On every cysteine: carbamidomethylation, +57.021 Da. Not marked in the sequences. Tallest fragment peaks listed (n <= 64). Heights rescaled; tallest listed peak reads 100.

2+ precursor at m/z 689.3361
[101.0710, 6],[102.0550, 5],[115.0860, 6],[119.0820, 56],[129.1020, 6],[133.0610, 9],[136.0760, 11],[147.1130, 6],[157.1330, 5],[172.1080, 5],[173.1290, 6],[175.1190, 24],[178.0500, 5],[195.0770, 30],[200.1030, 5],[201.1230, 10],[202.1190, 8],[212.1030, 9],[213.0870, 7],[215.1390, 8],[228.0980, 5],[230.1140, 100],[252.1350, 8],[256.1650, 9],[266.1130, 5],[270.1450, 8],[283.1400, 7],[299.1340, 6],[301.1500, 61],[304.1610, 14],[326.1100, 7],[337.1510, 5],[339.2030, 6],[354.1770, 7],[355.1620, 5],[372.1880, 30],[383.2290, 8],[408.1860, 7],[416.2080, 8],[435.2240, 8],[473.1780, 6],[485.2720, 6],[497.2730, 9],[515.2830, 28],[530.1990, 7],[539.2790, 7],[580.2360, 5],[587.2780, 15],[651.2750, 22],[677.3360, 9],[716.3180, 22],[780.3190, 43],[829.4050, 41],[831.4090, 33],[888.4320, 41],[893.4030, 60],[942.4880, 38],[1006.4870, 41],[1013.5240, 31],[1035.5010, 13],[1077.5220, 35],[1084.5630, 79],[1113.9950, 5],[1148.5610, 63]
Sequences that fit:
  TQAALLEAM[Oxidation]EER | 99%
Chemical formula: C56H96N16O22S | Monoisotopic mass: 1376.6606 Da | Mass error: -2.1 ppm | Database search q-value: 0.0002 | Protein match: Probable methanol dehydrogenase transcriptional regulatory protein MoxR2 (moxR2, I6YGX9) | Residues: 159-170 | Taxon: Mycobacterium tuberculosis | Precursor neutral mass: 1376.658 Da
Peaks accounted for:
[101.0710, 6] [Q immonium],[102.0550, 5] [E immonium],[115.0860, 6] [unknown],[119.0820, 56] [unknown],[129.1020, 6] [unknown],[133.0610, 9] [unknown],[136.0760, 11] [unknown],[147.1130, 6] [unknown],[157.1330, 5] [unknown],[172.1080, 5] [int. QA-CO],[173.1290, 6] [unknown],[175.1190, 24] [y1],[178.0500, 5] [unknown],[195.0770, 30] [unknown],[200.1030, 5] [int. QA],[201.1230, 10] [unknown],[202.1190, 8] [a2],[212.1030, 9] [b2-H2O],[213.0870, 7] [b2-NH3],[215.1390, 8] [unknown],[228.0980, 5] [unknown],[230.1140, 100] [b2],[252.1350, 8] [unknown],[256.1650, 9] [int. AAL],[266.1130, 5] [unknown],[270.1450, 8] [unknown],[283.1400, 7] [b3-H2O],[299.1340, 6] [unknown],[301.1500, 61] [b3],[304.1610, 14] [y2],[326.1100, 7] [unknown],[337.1510, 5] [unknown],[339.2030, 6] [unknown],[354.1770, 7] [b4-H2O],[355.1620, 5] [b4-NH3],[372.1880, 30] [b4],[383.2290, 8] [unknown],[408.1860, 7] [unknown],[416.2080, 8] [unknown],[435.2240, 8] [unknown],[473.1780, 6] [unknown],[485.2720, 6] [b5],[497.2730, 9] [unknown],[515.2830, 28] [unknown],[530.1990, 7] [unknown],[539.2790, 7] [unknown],[580.2360, 5] [y4],[587.2780, 15] [y5-CH4SO],[651.2750, 22] [y5],[677.3360, 9] [unknown],[716.3180, 22] [y6-CH4SO],[780.3190, 43] [y6],[829.4050, 41] [y7-CH4SO],[831.4090, 33] [unknown],[888.4320, 41] [unknown],[893.4030, 60] [y7],[942.4880, 38] [y8-CH4SO],[1006.4870, 41] [y8],[1013.5240, 31] [y9-CH4SO],[1035.5010, 13] [unknown],[1077.5220, 35] [y9],[1084.5630, 79] [y10-CH4SO],[1113.9950, 5] [unknown],[1148.5610, 63] [y10]

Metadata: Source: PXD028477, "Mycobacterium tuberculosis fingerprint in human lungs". Species in the dataset: Homo sapiens and Mycobacterium tuberculosis H37Rv. Conditions of this sample: material: exhaled breath condensate; extract: total protein, trypsin digest. Proteins were subjected to digestion with trypsin. Acquired on Q Exactive HF-X.